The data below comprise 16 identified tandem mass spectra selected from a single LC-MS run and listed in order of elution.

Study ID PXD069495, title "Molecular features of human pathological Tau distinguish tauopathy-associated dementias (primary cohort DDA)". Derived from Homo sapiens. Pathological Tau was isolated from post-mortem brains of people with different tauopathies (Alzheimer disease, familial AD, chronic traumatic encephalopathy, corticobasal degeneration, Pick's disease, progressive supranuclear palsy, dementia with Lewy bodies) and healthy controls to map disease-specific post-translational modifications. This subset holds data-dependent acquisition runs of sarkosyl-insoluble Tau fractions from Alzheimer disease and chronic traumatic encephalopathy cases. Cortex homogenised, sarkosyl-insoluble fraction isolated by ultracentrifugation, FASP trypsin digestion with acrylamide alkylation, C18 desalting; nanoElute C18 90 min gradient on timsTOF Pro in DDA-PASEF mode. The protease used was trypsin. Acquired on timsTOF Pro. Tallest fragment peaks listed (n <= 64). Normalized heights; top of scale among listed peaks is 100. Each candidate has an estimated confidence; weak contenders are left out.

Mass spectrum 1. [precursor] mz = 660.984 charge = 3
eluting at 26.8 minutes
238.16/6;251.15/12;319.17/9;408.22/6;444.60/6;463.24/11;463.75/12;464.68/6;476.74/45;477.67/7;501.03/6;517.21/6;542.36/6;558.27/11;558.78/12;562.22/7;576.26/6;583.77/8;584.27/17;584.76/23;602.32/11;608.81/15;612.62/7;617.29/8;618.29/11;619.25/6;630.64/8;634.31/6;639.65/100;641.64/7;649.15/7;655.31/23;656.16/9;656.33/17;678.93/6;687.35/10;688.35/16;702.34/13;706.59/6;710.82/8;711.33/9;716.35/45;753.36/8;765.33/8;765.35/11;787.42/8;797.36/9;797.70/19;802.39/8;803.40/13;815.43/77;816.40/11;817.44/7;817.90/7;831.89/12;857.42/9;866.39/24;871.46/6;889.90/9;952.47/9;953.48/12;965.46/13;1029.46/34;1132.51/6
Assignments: 319.17 -> y3, 408.22 -> b7²⁺, 476.74 -> b8²⁺, 558.27 -> b9²⁺, 558.78 -> b9²⁺ iso1, 583.77 -> y10²⁺, 608.81 -> b10²⁺, 617.29 -> b5, 639.65 -> prec-CH4SO³⁺, 655.31 -> prec-NH3³⁺, 710.82 -> b12²⁺, 711.33 -> b12²⁺ iso1, 716.35 -> b6, 765.35 -> y7, 787.42 -> a7, 802.39 -> y8-CH4SO, 815.43 -> b7, 831.89 -> b14²⁺, 866.39 -> y8, 952.47 -> b8, 965.46 -> y9-CH4SO, 1029.46 -> y9
Sequence: RGQTC(+71.04)VVHYTGM(+15.99)LEDGK 99%
Share of listed intensity explained: 56%
Bond coverage: 8 of 16
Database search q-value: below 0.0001
Organism: Homo sapiens
Observed mass: 1979.930 Da

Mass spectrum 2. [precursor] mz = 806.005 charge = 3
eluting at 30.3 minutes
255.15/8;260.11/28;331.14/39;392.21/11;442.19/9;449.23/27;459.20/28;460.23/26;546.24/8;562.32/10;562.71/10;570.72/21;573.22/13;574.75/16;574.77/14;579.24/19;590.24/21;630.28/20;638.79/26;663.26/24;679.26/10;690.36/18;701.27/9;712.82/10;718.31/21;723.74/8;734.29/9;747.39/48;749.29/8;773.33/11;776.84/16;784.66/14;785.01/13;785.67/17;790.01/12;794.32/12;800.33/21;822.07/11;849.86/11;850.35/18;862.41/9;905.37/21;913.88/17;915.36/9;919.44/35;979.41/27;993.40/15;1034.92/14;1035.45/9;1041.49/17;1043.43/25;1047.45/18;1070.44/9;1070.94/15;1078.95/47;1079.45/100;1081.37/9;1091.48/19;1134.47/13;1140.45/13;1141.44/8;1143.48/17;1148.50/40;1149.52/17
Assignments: 255.15 -> y2, 260.11 -> b2, 331.14 -> b3, 392.21 -> y3, 449.23 -> y4, 459.20 -> b4, 460.23 -> y10²⁺, 546.24 -> y12²⁺, 562.32 -> y5, 573.22 -> b5-NH3, 574.77 -> y13²⁺, 590.24 -> b5, 630.28 -> y14-NH3²⁺, 638.79 -> y14²⁺, 690.36 -> y7, 701.27 -> b6-NH3, 718.31 -> b6, 747.39 -> y8, 784.66 -> prec-CH4SO³⁺, 800.33 -> prec-NH3³⁺, 849.86 -> y17²⁺, 850.35 -> y17²⁺ iso1, 862.41 -> y9, 905.37 -> y18-NH3²⁺, 913.88 -> y18²⁺, 919.44 -> y10, 979.41 -> y19²⁺, 993.40 -> b8, 1034.92 -> y20-NH3²⁺, 1043.43 -> y20²⁺, 1070.44 -> y21-NH3²⁺, 1070.94 -> y21-NH3²⁺ iso1, 1078.95 -> y21²⁺, 1079.45 -> y21²⁺ iso1, 1091.48 -> y12, 1134.47 -> y22-NH3²⁺, 1140.45 -> b9, 1141.44 -> b22-NH3²⁺, 1148.50 -> y13
Sequence: MQAQMQM(+15.99)QM(+15.99)QGGDGDGGALGHHV 99%
Share of listed intensity explained: 72%
Bond coverage: 17 of 22
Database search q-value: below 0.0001
Organism: Homo sapiens
Observed mass: 2414.993 Da

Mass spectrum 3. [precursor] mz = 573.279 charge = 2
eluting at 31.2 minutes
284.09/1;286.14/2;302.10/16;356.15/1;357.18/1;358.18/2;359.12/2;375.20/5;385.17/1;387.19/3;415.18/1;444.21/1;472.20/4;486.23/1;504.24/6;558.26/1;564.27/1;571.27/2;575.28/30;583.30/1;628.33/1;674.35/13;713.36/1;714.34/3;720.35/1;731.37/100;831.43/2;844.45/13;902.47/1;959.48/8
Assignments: 284.09 -> b3-H2O, 302.10 -> b3, 357.18 -> ADIG internal, 358.18 -> y3-NH3, 375.20 -> y3, 387.19 -> a4, 415.18 -> b4, 444.21 -> a5, 472.20 -> b5, 486.23 -> y4-H2O, 504.24 -> y4, 558.26 -> y5-NH3, 564.27 -> prec-H2O²⁺, 571.27 -> b6, 575.28 -> y5, 674.35 -> y6, 713.36 -> y7-H2O, 714.34 -> y7-NH3, 731.37 -> y7, 844.45 -> y8, 959.48 -> y9
Sequence: DADIGVAEAER 99%
Share of listed intensity explained: 95%
Bond coverage: 7 of 10
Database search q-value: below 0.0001
Organism: Homo sapiens
Observed mass: 1144.543 Da

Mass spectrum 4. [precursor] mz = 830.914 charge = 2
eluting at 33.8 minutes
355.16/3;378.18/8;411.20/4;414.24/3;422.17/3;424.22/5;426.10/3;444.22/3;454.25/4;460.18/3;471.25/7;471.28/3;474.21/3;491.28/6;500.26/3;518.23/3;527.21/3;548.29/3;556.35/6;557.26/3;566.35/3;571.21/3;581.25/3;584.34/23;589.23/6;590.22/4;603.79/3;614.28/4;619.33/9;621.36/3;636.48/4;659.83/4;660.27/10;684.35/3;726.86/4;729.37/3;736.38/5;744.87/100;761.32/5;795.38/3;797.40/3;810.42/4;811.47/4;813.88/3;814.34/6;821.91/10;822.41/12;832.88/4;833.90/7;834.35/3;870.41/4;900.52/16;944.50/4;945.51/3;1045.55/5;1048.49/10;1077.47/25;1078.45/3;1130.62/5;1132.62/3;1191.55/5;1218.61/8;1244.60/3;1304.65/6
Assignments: 491.28 -> y5, 619.33 -> y6, 744.87 -> y14²⁺, 761.32 -> b7, 811.47 -> y8-H2O, 814.34 -> b8-H2O, 821.91 -> prec-H2O²⁺, 822.41 -> prec-NH3²⁺, 900.52 -> y9, 1130.62 -> y11, 1304.65 -> y12
Sequence: TAPSC(+71.04)TEAPLQGSVTK 90%
Share of listed intensity explained: 41%
Bond coverage: 6 of 15
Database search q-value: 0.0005
Organism: Homo sapiens
Observed mass: 1659.813 Da

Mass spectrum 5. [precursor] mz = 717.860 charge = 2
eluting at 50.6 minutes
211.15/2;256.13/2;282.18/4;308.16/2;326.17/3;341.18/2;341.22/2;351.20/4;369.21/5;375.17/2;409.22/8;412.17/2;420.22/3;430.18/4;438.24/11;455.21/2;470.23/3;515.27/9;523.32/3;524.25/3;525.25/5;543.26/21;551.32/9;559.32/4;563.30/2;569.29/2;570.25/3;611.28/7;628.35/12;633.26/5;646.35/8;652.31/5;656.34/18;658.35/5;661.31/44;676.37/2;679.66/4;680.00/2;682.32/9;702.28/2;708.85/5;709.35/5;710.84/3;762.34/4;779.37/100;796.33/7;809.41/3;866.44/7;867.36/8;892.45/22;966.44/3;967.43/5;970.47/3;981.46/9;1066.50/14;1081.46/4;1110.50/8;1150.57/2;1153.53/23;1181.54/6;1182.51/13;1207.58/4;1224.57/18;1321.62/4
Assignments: 211.15 -> b2, 282.18 -> b3, 341.22 -> a4, 351.20 -> b4-H2O, 369.21 -> b4, 409.22 -> y3, 430.18 -> PASC(+71.04) internal, 515.27 -> a5, 524.25 -> y4, 525.25 -> b5-H2O, 543.26 -> b5, 611.28 -> y5, 628.35 -> a6, 652.31 -> y12-H2O²⁺, 656.34 -> b6, 661.31 -> y12²⁺, 682.32 -> y6, 708.85 -> prec-H2O²⁺, 709.35 -> prec-H2O²⁺ iso1, 762.34 -> y7-NH3, 779.37 -> y7, 892.45 -> y8, 1066.50 -> y9, 1153.53 -> y10, 1224.57 -> y11, 1321.62 -> y12
Sequence: LPASC(+71.04)LPASDSFR 99%
Share of listed intensity explained: 68%
Bond coverage: 10 of 12
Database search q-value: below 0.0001
Organism: Homo sapiens
Observed mass: 1433.705 Da

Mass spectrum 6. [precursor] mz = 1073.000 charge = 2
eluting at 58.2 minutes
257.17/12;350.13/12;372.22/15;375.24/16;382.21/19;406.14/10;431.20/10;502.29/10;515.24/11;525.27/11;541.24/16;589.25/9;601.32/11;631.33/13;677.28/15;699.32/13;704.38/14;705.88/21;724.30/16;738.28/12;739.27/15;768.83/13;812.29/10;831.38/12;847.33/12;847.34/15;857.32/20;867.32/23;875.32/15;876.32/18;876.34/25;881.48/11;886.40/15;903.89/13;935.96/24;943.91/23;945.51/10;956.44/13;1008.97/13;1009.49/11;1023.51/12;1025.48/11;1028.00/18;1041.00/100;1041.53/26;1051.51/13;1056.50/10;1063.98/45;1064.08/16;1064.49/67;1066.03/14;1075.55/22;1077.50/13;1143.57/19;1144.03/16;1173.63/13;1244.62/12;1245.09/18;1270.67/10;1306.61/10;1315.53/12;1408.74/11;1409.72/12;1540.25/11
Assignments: 406.14 -> b3-H2O, 502.29 -> y4, 631.33 -> y5, 704.38 -> y12²⁺, 738.28 -> b6, 847.34 -> a7, 857.32 -> b7-H2O, 875.32 -> b7, 945.51 -> y8, 1041.00 -> prec-CH4SO²⁺, 1063.98 -> prec-H2O²⁺, 1064.49 -> prec-NH3²⁺, 1173.63 -> y10, 1270.67 -> y11
Sequence: EM(+15.99)FAQDHPEVNSLEEVVR 90%
Share of listed intensity explained: 33%
Bond coverage: 6 of 17
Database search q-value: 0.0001
Organism: Homo sapiens
Observed mass: 2143.985 Da

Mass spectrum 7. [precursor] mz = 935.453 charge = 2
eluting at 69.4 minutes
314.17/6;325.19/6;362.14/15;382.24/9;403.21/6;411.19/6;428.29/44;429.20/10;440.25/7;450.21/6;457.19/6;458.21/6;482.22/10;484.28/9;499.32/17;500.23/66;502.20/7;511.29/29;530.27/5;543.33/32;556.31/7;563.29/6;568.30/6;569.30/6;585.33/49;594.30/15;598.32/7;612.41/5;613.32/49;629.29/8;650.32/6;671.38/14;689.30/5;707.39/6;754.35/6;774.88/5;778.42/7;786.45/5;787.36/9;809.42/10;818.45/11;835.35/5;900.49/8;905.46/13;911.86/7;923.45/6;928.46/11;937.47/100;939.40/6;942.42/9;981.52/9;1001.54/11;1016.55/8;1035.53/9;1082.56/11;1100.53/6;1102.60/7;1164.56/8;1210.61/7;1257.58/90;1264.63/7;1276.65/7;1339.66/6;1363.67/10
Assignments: 362.14 -> b3, 502.20 -> b5-H2O, 594.30 -> y5, 707.39 -> y6, 778.42 -> y7, 835.35 -> b8, 1035.53 -> y9, 1164.56 -> y10
Sequence: M(+15.99)DVSASVEQEALSNAFR 85% or none of these 15%
Share of listed intensity explained: 8%
Bond coverage: 6 of 16
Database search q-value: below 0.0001
Organism: Homo sapiens
Observed mass: 1868.891 Da

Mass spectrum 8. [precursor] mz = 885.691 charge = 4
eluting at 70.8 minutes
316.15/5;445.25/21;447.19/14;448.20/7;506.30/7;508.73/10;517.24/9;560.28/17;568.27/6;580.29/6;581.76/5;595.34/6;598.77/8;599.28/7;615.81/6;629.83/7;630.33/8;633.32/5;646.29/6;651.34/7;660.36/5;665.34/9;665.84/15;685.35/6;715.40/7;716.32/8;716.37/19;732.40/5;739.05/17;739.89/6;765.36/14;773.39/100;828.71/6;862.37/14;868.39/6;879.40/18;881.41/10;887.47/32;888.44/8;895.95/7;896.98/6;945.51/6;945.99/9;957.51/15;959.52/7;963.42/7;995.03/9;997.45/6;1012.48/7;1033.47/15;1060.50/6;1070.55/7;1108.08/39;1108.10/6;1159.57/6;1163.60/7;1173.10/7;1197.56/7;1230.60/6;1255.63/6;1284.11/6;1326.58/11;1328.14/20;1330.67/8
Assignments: 445.25 -> y4, 508.73 -> b9-NH3²⁺, 517.24 -> b9²⁺, 560.28 -> y5, 595.34 -> PEVVAV internal, 598.77 -> b10²⁺, 633.32 -> b5-NH3, 665.34 -> y14²⁺, 665.84 -> y14²⁺ iso1, 685.35 -> y15-NH3²⁺, 716.37 -> y7, 739.05 -> y23³⁺, 765.36 -> b6, 773.39 -> y8, 828.71 -> b23³⁺, 862.37 -> b7-NH3, 879.40 -> b7, 887.47 -> y19-NH3²⁺, 895.95 -> y19²⁺, 945.51 -> y20²⁺, 957.51 -> y10, 995.03 -> y21²⁺, 1033.47 -> b9, 1108.08 -> y23²⁺, 1163.60 -> y24-H2O²⁺, 1255.63 -> y13-NH3
Sequence: KC(+71.04)FSIDNPGYEPEVVAVHPGGDTVAIGGVDGNVR 90%
Share of listed intensity explained: 61%
Bond coverage: 15 of 33
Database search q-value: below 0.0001
Organism: Homo sapiens
Observed mass: 3538.735 Da

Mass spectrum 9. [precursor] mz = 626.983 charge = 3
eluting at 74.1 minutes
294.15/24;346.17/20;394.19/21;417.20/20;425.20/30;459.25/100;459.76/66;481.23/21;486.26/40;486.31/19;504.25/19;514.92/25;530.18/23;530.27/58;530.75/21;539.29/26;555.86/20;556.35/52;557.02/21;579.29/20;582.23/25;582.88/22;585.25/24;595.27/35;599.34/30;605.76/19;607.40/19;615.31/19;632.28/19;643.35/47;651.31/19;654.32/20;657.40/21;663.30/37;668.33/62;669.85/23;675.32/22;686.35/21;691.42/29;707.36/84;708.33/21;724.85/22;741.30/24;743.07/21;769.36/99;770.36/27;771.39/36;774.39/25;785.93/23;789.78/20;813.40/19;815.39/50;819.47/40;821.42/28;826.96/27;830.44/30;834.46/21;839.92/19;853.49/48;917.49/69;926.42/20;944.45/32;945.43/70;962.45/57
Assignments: 294.15 -> y2, 459.25 -> y7²⁺, 486.26 -> VEKE internal, 539.29 -> b5-H2O, 643.35 -> y5-CH4SO, 668.33 -> b6-H2O, 707.36 -> y5, 815.39 -> b7-H2O, 839.92 -> y13²⁺, 853.49 -> y7-CH4SO, 917.49 -> y7, 944.45 -> b8-H2O, 945.43 -> b8-NH3, 962.45 -> b8
Sequence: EAVEKEFEPLLNWM(+15.99)K 90%
Share of listed intensity explained: 35%
Bond coverage: 4 of 14
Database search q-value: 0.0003
Organism: Homo sapiens
Observed mass: 1877.927 Da

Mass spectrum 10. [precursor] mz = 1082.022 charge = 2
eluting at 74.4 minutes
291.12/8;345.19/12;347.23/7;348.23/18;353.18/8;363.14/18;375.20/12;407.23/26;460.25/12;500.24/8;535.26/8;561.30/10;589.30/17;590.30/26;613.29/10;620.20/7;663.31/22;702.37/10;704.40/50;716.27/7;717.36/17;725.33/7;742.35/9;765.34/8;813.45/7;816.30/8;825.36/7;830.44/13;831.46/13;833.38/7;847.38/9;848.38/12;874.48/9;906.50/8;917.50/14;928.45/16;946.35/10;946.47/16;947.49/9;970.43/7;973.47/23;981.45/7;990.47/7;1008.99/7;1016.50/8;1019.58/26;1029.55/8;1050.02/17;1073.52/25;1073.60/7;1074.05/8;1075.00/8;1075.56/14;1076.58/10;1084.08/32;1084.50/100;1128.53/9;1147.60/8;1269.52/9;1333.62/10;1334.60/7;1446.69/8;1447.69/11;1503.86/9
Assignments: 363.14 -> b3, 460.25 -> y4, 561.30 -> a5, 589.30 -> b5, 717.36 -> b6, 830.44 -> b7, 928.45 -> b8-NH3, 973.47 -> y8, 1073.52 -> prec-NH3²⁺, 1333.62 -> y12, 1446.69 -> y13, 1447.69 -> y13 iso1
Sequence: TNM(+15.99)LLQLDGSTPIC(+71.04)EDIGR 90%
Share of listed intensity explained: 20%
Bond coverage: 6 of 18
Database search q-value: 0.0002
Organism: Homo sapiens
Observed mass: 2162.029 Da

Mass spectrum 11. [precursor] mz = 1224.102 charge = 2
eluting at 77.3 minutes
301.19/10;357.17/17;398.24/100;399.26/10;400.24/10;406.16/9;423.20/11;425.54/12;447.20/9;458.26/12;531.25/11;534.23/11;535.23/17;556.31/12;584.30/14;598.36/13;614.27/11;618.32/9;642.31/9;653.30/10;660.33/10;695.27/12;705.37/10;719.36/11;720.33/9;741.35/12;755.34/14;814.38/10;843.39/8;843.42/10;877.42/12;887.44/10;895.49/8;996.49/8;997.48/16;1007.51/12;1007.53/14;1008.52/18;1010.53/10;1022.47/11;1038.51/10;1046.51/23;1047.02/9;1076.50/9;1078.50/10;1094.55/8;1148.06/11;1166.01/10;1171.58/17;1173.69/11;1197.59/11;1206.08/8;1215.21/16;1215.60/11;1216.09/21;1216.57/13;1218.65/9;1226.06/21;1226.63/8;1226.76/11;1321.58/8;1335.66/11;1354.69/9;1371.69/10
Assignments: 301.19 -> y3, 357.17 -> b3, 398.24 -> y4, 534.23 -> QYNQ internal, 556.31 -> a5, 584.30 -> b5, 598.36 -> y6, 843.39 -> b7-H2O, 996.49 -> y18²⁺, 1076.50 -> b9, 1171.58 -> y11, 1215.60 -> prec-NH3²⁺, 1354.69 -> y13-NH3, 1371.69 -> y13
Sequence: NELVQYNQSSLSEIEDSLPPGK 90%
Share of listed intensity explained: 30%
Bond coverage: 8 of 21
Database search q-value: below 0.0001
Organism: Homo sapiens
Observed mass: 2446.189 Da

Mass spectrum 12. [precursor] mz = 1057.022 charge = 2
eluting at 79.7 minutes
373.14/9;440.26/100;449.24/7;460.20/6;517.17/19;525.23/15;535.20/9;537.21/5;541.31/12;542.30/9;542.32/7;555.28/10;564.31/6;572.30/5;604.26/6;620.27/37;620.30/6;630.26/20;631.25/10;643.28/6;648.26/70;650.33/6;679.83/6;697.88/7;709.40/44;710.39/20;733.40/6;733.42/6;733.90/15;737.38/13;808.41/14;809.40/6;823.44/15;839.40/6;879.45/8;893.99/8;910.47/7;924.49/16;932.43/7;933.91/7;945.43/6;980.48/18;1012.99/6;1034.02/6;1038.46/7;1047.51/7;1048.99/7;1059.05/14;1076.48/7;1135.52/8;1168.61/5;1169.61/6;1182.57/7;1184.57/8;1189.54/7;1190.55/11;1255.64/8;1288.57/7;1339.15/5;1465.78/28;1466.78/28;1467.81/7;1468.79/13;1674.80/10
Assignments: 440.26 -> y4, 517.17 -> b5-H2O, 541.31 -> y5, 542.30 -> PLSML internal, 620.27 -> a6, 630.26 -> b6-H2O, 648.26 -> b6, 709.40 -> y7, 733.40 -> y14²⁺, 823.44 -> y8, 924.49 -> y9, 945.43 -> b9, 1076.48 -> b10, 1168.61 -> y11, 1169.61 -> y11 iso1, 1189.54 -> b11, 1255.64 -> y12, 1465.78 -> y14, 1466.78 -> y14 iso1
Sequence: SDC(+71.04)TGLPLSMLTNPATPPAR 90%
Share of listed intensity explained: 54%
Bond coverage: 9 of 19
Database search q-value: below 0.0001
Organism: Homo sapiens
Observed mass: 2112.029 Da

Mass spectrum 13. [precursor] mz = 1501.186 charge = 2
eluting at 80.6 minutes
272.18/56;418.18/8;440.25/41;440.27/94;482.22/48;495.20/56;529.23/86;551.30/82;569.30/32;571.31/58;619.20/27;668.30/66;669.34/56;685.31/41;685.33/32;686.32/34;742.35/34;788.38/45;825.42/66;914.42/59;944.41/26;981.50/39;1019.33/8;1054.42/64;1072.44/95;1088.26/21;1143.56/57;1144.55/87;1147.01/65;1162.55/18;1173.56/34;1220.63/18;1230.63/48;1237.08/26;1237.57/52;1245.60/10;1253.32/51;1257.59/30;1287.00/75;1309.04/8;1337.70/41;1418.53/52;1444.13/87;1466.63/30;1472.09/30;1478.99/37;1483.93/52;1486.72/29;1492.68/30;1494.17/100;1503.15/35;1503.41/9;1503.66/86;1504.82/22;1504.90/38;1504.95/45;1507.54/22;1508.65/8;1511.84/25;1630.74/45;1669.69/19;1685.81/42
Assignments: 440.27 -> y4, 529.23 -> b5, 569.30 -> y5, 685.31 -> b7, 742.35 -> y14-H2O²⁺, 825.42 -> y7, 1054.42 -> b10-H2O, 1072.44 -> b10, 1173.56 -> y10, 1237.08 -> y23²⁺, 1237.57 -> y23²⁺ iso1, 1492.68 -> prec-NH3²⁺, 1685.81 -> y16
Sequence: DQGEVGVEEEPFALGAEASNFQQEPAPR 90%
Share of listed intensity explained: 25%
Bond coverage: 8 of 27
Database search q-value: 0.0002
Organism: Homo sapiens
Observed mass: 3000.357 Da

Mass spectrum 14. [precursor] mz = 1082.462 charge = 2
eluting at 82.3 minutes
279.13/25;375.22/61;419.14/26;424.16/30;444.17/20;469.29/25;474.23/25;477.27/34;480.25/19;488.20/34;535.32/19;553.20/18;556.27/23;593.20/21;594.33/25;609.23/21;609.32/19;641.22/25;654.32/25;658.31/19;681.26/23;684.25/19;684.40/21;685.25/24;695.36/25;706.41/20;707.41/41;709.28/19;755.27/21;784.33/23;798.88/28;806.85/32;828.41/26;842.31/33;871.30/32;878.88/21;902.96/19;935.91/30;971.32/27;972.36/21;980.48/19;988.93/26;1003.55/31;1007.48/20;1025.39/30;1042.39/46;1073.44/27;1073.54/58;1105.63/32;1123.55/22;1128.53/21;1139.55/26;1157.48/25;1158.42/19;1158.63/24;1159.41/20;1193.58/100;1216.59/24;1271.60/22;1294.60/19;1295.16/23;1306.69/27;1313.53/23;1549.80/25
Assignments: 375.22 -> y3, 553.20 -> b4, 684.25 -> b5, 755.27 -> b6, 1042.39 -> b9, 1073.44 -> prec-H2O²⁺, 1193.58 -> y11
Sequence: YMEEMADTADAIEM(+15.99)ATLDK 90%
Share of listed intensity explained: 17%
Bond coverage: 6 of 18
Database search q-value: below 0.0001
Organism: Homo sapiens
Observed mass: 2162.909 Da
Probably mixed in: ETQEEAGIEAGQLTIIEGFK (2+), giving 480.25 -> y4, 488.20 -> b4, 706.41 -> y6, 1105.63 -> y10

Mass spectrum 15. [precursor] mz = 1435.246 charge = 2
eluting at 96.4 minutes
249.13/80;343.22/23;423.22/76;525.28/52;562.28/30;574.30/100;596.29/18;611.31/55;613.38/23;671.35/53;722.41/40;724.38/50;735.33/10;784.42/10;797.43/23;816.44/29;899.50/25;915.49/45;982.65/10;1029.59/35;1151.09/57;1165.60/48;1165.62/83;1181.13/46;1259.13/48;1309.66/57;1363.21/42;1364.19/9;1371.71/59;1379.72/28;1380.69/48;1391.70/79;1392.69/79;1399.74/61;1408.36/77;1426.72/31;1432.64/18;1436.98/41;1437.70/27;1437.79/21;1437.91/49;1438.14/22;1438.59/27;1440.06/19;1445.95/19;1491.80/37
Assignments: 423.22 -> y3, 611.31 -> y5, 724.38 -> y6, 915.49 -> b10, 1165.60 -> y11, 1364.19 -> y26²⁺, 1379.72 -> b14, 1391.70 -> y13, 1399.74 -> y27²⁺, 1426.72 -> prec-NH3²⁺
Sequence: AALVGGTTMIIDHVVPEPGSSLLTSFEK 90%
Share of listed intensity explained: 25%
Bond coverage: 9 of 27
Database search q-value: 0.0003
Organism: Homo sapiens
Observed mass: 2868.477 Da

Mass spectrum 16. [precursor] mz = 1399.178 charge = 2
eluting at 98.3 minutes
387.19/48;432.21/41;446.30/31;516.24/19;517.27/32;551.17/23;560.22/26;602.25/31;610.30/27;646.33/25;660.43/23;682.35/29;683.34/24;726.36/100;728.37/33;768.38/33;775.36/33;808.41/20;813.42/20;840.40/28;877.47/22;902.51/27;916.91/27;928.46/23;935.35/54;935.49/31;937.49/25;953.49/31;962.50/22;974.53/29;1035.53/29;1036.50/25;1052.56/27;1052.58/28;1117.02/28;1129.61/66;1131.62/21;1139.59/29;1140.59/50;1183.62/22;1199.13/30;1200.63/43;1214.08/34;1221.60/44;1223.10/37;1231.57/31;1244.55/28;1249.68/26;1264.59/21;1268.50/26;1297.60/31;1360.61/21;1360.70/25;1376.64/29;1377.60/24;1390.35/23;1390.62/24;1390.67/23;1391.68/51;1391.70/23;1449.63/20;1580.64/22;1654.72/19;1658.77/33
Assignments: 517.27 -> y5, 646.33 -> y6, 726.36 -> b7, 775.36 -> y7, 840.40 -> b8, 935.49 -> b9-H2O, 953.49 -> b9, 1035.53 -> b10-NH3, 1036.50 -> y19²⁺, 1052.56 -> b10, 1139.59 -> b11, 1140.59 -> y21-H2O²⁺, 1390.67 -> prec-NH3²⁺, 1658.77 -> y15
Sequence: ASEDPLLNLVSPLGC(+71.04)EVDVEEGDLGR 90%
Share of listed intensity explained: 26%
Bond coverage: 8 of 25
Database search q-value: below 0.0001
Organism: Homo sapiens
Observed mass: 2796.341 Da